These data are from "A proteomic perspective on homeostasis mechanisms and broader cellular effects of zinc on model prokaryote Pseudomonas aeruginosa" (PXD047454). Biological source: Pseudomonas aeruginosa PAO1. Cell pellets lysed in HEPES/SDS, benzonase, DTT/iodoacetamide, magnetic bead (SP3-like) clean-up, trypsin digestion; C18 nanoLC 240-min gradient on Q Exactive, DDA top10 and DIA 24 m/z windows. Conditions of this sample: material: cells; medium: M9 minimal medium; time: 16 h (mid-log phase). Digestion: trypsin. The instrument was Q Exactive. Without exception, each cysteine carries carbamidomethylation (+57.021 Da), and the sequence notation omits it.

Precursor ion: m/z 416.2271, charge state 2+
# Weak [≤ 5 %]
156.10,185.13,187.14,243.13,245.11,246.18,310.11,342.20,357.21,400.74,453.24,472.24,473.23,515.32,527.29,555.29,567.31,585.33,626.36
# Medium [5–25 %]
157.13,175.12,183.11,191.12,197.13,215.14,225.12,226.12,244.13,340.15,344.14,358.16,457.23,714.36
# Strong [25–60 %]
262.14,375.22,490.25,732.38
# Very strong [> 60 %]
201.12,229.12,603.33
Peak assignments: 262.14 [y2 +DK], 375.22 [y3 +L], 490.25 [y4 +D], 603.33 [y5 +I], 732.38 [y6 +E], 229.12 [b2 +VE], 342.20 [b3 +I], 457.23 [b4 +D], 244.13 [y2-H2O], 245.11 [y2-NH3], 357.21 [y3-H2O], 472.24 [y4-H2O], 473.23 [y4-NH3], 585.33 [y5-H2O], 714.36 [y6-H2O], 201.12 [a2], 215.14 [internal EI-CO], 225.12 [internal EI-H2O], 243.13 [internal EI], 340.15 [internal EID-H2O], 344.14 [internal DLD], 358.16 [internal EID]
Hits:
  VEIDLDK, probability 0.99
Backbone bonds with an ion: 5 of 6
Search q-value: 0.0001
Protein match: Cysteine desulfurase IscS (iscS, Q9HXI8)
Taxon: Pseudomonas aeruginosa
Measured neutral mass: 830.440 Da
Residues the ladder does not order: D6-K7